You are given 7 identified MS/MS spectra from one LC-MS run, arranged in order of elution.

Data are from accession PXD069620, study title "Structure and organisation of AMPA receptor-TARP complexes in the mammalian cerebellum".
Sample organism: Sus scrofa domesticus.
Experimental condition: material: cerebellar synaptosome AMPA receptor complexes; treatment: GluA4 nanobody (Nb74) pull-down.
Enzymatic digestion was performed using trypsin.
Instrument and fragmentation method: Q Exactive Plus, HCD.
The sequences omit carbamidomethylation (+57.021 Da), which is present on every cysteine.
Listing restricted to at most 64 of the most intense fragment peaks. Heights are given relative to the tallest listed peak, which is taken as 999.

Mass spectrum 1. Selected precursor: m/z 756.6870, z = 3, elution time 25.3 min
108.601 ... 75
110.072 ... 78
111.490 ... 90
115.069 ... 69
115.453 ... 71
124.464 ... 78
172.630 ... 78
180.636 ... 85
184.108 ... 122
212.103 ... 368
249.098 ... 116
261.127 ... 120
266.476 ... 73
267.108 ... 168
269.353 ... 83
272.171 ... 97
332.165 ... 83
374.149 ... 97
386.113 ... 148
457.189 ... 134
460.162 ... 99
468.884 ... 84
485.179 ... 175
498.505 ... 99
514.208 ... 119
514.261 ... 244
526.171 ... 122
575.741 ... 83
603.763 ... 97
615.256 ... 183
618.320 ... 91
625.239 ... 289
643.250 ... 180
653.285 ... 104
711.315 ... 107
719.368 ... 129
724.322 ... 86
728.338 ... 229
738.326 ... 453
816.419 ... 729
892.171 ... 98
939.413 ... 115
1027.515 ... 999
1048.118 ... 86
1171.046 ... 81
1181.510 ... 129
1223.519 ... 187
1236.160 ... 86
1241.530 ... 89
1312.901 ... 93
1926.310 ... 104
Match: EHASIDAQSGSGTPNPTTSASPR (90%)
Share of listed intensity explained: 47%
Cleavages seen: 9 of 22
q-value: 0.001
Peak assignments: y10 = 1027.52, y8 = 816.42, PN internal = 212.10, y10++ = 514.26, b13-H2O = 1223.52, b2 = 267.11, y7 = 719.37, PN-CO internal = 184.11, b2-H2O = 249.10, b9 = 939.41, b6 = 653.29, y2 = 272.17, y6 = 618.32, b13 = 1241.53, b7 = 724.32, Imm-H = 110.07

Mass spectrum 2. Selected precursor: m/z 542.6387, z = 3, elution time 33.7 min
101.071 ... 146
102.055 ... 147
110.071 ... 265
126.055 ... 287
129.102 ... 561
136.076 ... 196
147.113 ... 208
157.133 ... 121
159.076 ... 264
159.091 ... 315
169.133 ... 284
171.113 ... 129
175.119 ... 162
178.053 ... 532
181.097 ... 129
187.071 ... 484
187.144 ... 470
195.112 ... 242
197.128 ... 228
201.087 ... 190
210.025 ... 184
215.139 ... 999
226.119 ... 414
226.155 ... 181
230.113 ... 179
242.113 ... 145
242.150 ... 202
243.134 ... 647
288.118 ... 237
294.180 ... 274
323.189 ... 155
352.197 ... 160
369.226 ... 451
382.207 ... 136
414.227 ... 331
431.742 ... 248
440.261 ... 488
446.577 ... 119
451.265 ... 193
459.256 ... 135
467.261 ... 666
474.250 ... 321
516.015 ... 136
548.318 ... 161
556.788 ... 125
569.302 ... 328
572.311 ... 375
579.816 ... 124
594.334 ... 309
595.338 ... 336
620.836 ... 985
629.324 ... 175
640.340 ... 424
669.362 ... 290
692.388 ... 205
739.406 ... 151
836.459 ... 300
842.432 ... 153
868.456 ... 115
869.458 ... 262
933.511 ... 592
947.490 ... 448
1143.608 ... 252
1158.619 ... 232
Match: LEPKPQPPVAEAPPR (99%)
Share of listed intensity explained: 43%
Cleavages seen: 10 of 14
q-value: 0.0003
Peak assignments: a2 = 215.14, b12-NH3++ = 620.84, y9++ = 467.26, b2 = 243.13, y9 = 933.51, y4 = 440.26, y3 = 369.23, y6 = 640.34, y5 = 569.30, y8 = 836.46, b13-NH3++ = 669.36, PPV internal = 294.18, y11 = 1158.62, y13++ = 692.39, PKPQ internal = 451.27, y1 = 175.12, PKPQP internal = 548.32, y3-NH3 = 352.20, y7 = 739.41, Imm-E = 102.06, Imm-Q = 101.07, y11++ = 579.82

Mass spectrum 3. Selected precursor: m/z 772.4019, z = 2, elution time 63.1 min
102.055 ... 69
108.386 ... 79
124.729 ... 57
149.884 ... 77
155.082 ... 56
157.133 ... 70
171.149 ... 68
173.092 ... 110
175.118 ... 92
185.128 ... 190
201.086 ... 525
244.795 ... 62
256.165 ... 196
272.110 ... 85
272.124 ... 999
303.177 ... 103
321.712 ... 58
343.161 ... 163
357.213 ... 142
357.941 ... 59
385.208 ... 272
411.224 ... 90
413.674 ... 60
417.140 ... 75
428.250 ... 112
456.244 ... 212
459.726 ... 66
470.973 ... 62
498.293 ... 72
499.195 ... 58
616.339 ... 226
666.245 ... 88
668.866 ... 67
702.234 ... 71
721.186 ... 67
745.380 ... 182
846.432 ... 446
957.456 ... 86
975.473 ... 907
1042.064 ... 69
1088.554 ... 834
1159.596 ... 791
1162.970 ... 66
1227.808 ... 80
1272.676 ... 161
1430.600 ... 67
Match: AEALAIETEAELQR (99%)
Share of listed intensity explained: 79%
Cleavages seen: 10 of 13
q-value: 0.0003
Peak assignments: b3 = 272.12, y8 = 975.47, y9 = 1088.55, y10 = 1159.60, b2 = 201.09, y7 = 846.43, b4 = 385.21, y5 = 616.34, b5 = 456.24, ALA internal = 256.17, AL internal = 185.13, y6 = 745.38, y11 = 1272.68, a4 = 357.21, a5 = 428.25, a2 = 173.09, y2 = 303.18, y1 = 175.12, y8-H2O = 957.46, AL-CO internal = 157.13, Imm-E = 102.06

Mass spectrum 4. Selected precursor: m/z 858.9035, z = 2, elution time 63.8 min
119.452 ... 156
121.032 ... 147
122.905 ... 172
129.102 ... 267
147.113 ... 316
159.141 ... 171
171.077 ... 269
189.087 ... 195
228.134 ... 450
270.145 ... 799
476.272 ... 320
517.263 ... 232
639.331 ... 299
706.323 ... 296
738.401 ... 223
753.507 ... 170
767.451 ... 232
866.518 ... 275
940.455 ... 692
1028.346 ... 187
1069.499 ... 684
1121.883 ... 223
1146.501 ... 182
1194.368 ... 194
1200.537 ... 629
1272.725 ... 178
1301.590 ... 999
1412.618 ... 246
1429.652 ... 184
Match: STVQTMESDVYTEVK (99%)
Share of listed intensity explained: 76%
Cleavages seen: 10 of 14
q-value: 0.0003
Peak assignments: y11 = 1301.59, b3-H2O = 270.15, y8 = 940.46, y9 = 1069.50, y10 = 1200.54, VQ internal = 228.13, y4 = 476.27, y1 = 147.11, y5 = 639.33, y12-H2O++ = 706.32, b2-H2O = 171.08, y1-H2O = 129.10, y12-NH3 = 1412.62, b5 = 517.26, y6 = 738.40, b2 = 189.09, y12 = 1429.65

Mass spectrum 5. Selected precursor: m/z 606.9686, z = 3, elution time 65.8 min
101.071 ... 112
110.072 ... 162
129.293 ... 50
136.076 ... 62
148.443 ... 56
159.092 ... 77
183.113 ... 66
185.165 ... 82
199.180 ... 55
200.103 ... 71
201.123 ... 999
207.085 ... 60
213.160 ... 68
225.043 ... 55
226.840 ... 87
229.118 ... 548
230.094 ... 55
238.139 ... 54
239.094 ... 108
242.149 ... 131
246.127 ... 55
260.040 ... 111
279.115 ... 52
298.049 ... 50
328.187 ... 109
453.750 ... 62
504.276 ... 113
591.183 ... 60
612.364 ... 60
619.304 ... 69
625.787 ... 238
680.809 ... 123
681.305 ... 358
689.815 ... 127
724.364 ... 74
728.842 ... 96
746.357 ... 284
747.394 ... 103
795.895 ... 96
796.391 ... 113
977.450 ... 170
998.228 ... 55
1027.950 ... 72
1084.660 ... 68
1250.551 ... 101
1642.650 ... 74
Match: DLVLQCLDDKDESIR (99%)
Share of listed intensity explained: 66%
Cleavages seen: 8 of 14
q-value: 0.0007
Peak assignments: a2 = 201.12, b2 = 229.12, y11-NH3++ = 681.31, y12++ = 746.36, y10++ = 625.79, y8 = 977.45, LQ internal = 242.15, y11++ = 689.82, y11-H2O++ = 680.81, y4 = 504.28, y13++ isotope = 796.39, Imm-Q = 101.07, b3 = 328.19, y6 = 747.39, y13++ = 795.90, LV-CO internal = 185.17, y5 = 619.30, LV internal = 213.16

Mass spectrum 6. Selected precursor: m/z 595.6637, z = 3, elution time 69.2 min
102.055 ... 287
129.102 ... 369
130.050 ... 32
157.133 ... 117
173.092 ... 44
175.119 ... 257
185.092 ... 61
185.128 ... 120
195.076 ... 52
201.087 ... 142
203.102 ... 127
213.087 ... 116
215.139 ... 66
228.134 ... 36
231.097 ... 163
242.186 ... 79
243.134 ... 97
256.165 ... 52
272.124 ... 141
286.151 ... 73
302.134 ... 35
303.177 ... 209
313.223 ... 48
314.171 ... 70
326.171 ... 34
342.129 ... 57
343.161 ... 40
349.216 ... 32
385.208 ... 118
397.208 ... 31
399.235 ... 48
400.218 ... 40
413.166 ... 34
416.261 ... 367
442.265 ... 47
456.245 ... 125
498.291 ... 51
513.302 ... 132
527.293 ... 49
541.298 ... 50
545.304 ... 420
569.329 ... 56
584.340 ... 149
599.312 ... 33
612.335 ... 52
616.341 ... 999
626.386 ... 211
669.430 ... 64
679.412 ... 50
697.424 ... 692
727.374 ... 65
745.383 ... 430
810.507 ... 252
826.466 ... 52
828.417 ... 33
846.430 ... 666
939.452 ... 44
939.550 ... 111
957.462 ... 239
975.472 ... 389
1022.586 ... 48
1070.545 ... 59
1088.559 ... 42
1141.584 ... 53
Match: LKAEALAIETEAELQR (98%)
Share of listed intensity explained: 86%
Cleavages seen: 14 of 15
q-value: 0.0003
Peak assignments: y5 = 616.34, b7 = 697.42, y7 = 846.43, y6 = 745.38, y4 = 545.30, y8 = 975.47, y3 = 416.26, Imm-E = 102.06, y1 = 175.12, b8 = 810.51, y8-H2O = 957.46, b6 = 626.39, y2 = 303.18, ET internal = 231.10, AE internal = 201.09, AEA internal = 272.12, b5 = 513.30, ET-CO internal = 203.10, AL internal = 185.13, AEAL internal = 385.21, AL-CO internal = 157.13, ET-H2O internal = 213.09, b9 = 939.55, IE internal = 243.13, b2 = 242.19, y2-NH3 = 286.15, EAL internal = 314.17, IE-CO internal = 215.14, y6-H2O = 727.37, a7 = 669.43, y9-H2O = 1070.55, y10-H2O = 1141.58, b12-NH3++ = 612.34, ALA internal = 256.17, b7-H2O = 679.41, y4-H2O = 527.29, b10-H2O = 1022.59, y3-NH3 = 399.24, b3 = 313.22, b4 = 442.27, AE-CO internal = 173.09, y9 = 1088.56, KAEA internal = 400.22, TEA internal = 302.13, y5-NH3 = 599.31, y7-H2O = 828.42, b7++ = 349.22

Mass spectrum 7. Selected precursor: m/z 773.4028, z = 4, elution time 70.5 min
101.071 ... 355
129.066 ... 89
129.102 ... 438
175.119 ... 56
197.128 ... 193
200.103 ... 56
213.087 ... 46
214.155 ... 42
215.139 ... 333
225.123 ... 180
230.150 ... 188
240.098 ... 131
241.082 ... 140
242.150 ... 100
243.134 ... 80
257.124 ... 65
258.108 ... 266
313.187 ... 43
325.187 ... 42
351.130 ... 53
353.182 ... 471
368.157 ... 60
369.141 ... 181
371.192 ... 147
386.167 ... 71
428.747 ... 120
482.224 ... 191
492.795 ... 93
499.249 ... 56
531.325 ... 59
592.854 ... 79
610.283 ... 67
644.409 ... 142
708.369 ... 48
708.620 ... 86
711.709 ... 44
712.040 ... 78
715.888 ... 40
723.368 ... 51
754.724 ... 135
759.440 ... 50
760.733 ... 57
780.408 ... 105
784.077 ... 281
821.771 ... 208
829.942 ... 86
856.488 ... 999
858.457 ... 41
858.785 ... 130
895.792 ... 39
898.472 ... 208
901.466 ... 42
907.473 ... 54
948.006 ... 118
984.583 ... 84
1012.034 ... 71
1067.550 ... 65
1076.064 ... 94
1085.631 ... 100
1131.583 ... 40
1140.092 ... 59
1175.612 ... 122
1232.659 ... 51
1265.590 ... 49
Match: ELQEQLAQQQVHVEMDVTKPDLTAALR (99%)
Share of listed intensity explained: 77%
Cleavages seen: 20 of 26
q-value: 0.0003
Peak assignments: y8 = 856.49, b3-H2O = 353.18, Imm-Q = 101.07, a2 = 215.14, y21+++ = 784.08, QE internal = 258.11, y22+++ = 821.77, y16++ = 898.47, b4-H2O = 482.22, TK internal = 230.15, b2-H2O = 225.12, b3 = 371.19, y6 = 644.41, QE-H2O internal = 240.10, y21++ = 1175.61, y8++ = 428.75, y17++ = 948.01, y14++ = 780.41, LQ internal = 242.15, y10 = 1085.63, y19++ = 1076.06, y9++ = 492.80, y15++ = 829.94, y9 = 984.58, b2 = 243.13, y11++ = 592.85, y18++ = 1012.03, QEQ internal = 386.17, b5-H2O = 610.28, y19-NH3++ = 1067.55, QQ internal = 257.12, QEQ-H2O internal = 368.16, y5 = 531.33, y20++ = 1140.09, LQEQ internal = 499.25, AQ internal = 200.10, y1 = 175.12, y24+++ = 907.47, b6-H2O = 723.37, y7 = 759.44, PD internal = 213.09, QLA internal = 313.19, LQ-CO internal = 214.16, y20-NH3++ = 1131.58, y13++ = 715.89